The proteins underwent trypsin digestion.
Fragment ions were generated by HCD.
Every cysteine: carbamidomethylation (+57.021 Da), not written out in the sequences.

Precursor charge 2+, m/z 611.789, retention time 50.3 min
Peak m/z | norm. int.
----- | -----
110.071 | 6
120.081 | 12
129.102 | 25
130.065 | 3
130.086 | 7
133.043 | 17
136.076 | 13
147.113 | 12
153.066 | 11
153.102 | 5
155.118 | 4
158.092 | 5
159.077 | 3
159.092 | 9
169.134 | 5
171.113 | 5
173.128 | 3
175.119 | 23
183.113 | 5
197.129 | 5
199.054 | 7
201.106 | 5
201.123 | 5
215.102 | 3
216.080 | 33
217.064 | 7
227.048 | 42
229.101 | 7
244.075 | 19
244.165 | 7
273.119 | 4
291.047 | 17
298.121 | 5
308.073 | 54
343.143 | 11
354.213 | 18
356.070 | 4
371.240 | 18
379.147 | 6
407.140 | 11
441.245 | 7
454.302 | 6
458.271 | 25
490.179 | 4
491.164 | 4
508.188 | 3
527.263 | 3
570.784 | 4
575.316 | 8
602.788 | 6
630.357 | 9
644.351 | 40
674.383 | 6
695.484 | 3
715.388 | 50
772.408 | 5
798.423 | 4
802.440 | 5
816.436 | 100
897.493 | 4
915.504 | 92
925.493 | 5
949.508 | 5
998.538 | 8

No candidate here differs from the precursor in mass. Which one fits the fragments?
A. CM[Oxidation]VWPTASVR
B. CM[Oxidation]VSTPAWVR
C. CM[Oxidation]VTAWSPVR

Choice C, CM[Oxidation]VTAWSPVR.

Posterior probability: 99%
Interpreted peaks: 133.043 (a1+); 158.092 (y1-NH3+); 159.092 (imm W); 169.134 (int PV-CO); 173.128 (int VT-CO); 175.119 (y1+); 183.113 (int VT-H2O); 197.129 (int PV); 201.123 (int VT); 244.075 (b2-CH4SO+); 308.073 (b2+); 343.143 (b3-CH4SO+); 354.213 (y3-NH3+); 371.240 (y3+); 379.147 (a3+); 407.140 (b3+); 441.245 (y4-NH3+); 458.271 (y4+); 490.179 (b4-H2O+); 508.188 (b4+); 602.788 (parent-H2O++); 644.351 (y5+); 715.388 (y6+); 798.423 (y7-H2O+); 816.436 (y7+); 897.493 (y8-H2O+); 915.504 (y8+); 998.538 (y9-CH4SO+)